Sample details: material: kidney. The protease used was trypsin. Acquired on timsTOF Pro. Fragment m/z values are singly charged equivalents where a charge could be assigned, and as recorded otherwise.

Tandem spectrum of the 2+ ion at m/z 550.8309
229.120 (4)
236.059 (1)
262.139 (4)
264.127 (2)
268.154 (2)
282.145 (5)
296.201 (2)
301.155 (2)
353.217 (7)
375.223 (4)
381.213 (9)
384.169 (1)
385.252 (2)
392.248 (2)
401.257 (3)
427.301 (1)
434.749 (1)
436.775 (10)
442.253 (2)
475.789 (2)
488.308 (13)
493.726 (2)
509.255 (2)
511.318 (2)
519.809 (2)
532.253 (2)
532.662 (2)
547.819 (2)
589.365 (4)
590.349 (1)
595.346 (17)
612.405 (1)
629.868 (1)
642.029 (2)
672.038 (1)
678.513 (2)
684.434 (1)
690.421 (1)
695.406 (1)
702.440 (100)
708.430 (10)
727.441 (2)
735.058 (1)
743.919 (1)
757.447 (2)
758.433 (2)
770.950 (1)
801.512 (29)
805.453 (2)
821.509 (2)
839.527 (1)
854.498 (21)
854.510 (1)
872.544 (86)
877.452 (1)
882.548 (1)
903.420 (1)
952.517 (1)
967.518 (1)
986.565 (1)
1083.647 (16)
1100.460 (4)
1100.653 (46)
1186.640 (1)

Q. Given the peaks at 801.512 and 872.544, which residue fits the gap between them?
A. The observed gap, 71.032, agrees with the residue mass of alanine (A), 71.037.

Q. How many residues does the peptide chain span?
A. Residues: 9.

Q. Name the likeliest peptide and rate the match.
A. EVAVK[hydroxyisobutyryl]IIDK [0.90]

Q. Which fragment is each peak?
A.
- 229.120: b(2)
- 262.139: y(2)
- 282.145: b(3)-18
- 375.223: y(3)
- 381.213: b(4)-18
- 392.248: y(6)-18^2
- 401.257: y(6)^2
- 436.775: y(7)^2
- 488.308: y(4)
- 595.346: b(5)-18
- 684.434: y(5)-18
- 702.440: y(5)
- 708.430: b(6)-18
- 801.512: y(6)
- 821.509: b(7)-18
- 839.527: b(7)
- 872.544: y(7)
- 1100.653: parent

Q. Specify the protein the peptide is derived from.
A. Serine/threonine-protein kinase MARK1 (Mark1, Q8VHJ5), residues 85 to 93 (not unique: other genes encoding it, 1).

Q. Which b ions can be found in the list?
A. b2 and b7.

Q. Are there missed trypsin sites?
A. No missed sites.